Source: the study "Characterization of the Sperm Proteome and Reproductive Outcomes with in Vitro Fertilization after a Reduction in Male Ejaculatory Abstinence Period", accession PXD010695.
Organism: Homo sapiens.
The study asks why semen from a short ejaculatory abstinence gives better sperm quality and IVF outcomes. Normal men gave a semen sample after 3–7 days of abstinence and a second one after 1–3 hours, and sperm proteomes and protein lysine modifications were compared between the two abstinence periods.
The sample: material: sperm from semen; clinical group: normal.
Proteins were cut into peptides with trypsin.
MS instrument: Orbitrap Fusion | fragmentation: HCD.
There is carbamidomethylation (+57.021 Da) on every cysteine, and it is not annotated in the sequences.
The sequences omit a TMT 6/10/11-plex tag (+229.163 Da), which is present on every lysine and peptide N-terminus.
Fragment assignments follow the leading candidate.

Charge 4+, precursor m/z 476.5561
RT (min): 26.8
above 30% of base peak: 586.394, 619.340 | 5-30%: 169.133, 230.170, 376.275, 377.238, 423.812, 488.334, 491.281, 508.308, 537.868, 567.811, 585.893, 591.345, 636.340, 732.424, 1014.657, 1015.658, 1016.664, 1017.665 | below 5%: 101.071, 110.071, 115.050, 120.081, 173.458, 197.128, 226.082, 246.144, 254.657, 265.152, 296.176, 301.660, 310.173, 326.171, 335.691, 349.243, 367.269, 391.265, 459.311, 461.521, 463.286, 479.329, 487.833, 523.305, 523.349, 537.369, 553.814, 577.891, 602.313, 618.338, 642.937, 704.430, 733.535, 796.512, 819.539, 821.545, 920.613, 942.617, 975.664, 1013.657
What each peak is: Imm-Q 101.071 | Imm-F 120.081 | int PV-CO 169.133 | int PV 197.128 | intact tag 230.170 | int PVE 326.171 | a1 349.243 | y2++ 367.269 | y1 376.275 | b1 377.238 | y6+++ 391.265 | y3++ 423.812 | a2 463.286 | y4-H2O++ 479.329 | y4++ 488.334 | b2 491.281 | y5++ 537.868 | y6++ 586.394 | a3 591.345 | b3-NH3 602.313 | b3 619.340 | y7++ 642.937 | a4 704.430 | b4 732.424 | y2 733.535 | int PVELK 796.512 | y4 975.664
First choice: FNQLPVELKK [very high]
Mods: only the fixed ones
Theoretical neutral mass: 1902.1911 Da
Error: +2.2 ppm
Organism: Homo sapiens
Measured neutral mass: 1902.195 Da